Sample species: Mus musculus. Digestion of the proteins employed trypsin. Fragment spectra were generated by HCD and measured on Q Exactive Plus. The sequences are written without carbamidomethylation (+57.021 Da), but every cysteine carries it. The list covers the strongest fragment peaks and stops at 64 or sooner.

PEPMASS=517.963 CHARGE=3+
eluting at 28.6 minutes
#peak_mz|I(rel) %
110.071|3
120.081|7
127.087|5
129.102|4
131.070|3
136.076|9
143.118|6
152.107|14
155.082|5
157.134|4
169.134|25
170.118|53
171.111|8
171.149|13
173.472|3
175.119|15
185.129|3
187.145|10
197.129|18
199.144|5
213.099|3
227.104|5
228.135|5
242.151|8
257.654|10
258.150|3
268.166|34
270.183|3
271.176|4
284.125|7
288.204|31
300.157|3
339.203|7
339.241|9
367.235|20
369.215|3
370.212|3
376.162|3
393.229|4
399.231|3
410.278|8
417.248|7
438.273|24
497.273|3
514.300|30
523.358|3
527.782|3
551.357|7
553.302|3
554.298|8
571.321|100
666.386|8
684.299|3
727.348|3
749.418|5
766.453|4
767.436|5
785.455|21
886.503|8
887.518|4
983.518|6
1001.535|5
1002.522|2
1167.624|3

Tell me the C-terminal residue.
The residue is arginine (R).

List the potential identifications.
PVAVALDTK(hib)GPEIR
P(correct): 90%

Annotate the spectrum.
175.119 y1; 288.204 y2; 417.248 y3; 514.300 y4; 257.654 y4^2; 571.321 y5; 785.455 y6; 393.229 y6^2; 886.503 y7; 1001.535 y8; 197.129 b2; 268.166 b3; 367.235 b4; 438.273 b5; 551.357 b6; 666.386 b7; 767.436 b8; 271.176 y2-NH3; 497.273 y4-NH3; 554.298 y5-NH3; 983.518 y8-H2O; 749.418 b8-H2O; 169.134 a2; 339.241 a4; 410.278 a5; 523.358 a6; 127.087 internal GP-CO; 143.118 internal VA-CO; 155.082 internal GP; 157.134 internal AL-CO; 171.111 internal VA; 185.129 internal AL; 227.104 internal PE; 242.151 internal AVA; 270.183 internal VAV; 284.125 internal GPE; 300.157 internal ALD; 369.215 internal K(hib)GP

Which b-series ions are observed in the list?
b2, b3, b4, b5, b6, b7 and b8.